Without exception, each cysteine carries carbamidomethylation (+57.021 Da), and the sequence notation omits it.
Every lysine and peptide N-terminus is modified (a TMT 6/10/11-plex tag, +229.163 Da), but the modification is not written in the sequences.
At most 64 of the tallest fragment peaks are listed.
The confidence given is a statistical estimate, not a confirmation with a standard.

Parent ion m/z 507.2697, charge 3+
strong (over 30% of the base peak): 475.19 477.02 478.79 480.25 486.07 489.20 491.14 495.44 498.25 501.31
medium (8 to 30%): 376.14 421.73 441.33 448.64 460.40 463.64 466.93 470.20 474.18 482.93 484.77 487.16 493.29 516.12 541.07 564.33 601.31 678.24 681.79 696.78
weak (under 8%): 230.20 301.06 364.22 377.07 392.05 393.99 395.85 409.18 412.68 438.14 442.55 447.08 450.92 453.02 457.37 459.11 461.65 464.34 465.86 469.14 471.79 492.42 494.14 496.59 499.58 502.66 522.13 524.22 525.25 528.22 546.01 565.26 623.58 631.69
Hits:
1. VHM(ox)NDNSTK: 0.98
PTMs: oxidation on M3 | Chemical formula: C57[13C]8H108N16[15N]2O21S | Calculated monoisotopic mass: 1518.7866 Da | Intensity explained: 25%
Interpreted peaks: y1 at 376.14, y2 at 477.02, y3 at 564.33, y4 at 678.24, b5++ at 421.73, b6++ at 478.79, a2 at 438.14, precursor-H2O+++ at 501.31, y1 M+1 at 377.07, y3 M+1 at 565.26

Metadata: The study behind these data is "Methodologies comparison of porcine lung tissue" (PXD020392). Sample: Sus scrofa domesticus. Recorded for this sample: material: lung tissue; tmt mix: control and hydrogen sulfide inhalation lung samples; fraction: fraction 4. The peptides result from digestion with trypsin. Tandem mass spectra were obtained on Orbitrap Fusion Lumos by means of CID fragmentation. Expect fragment mass errors of up to 0.5 m/z.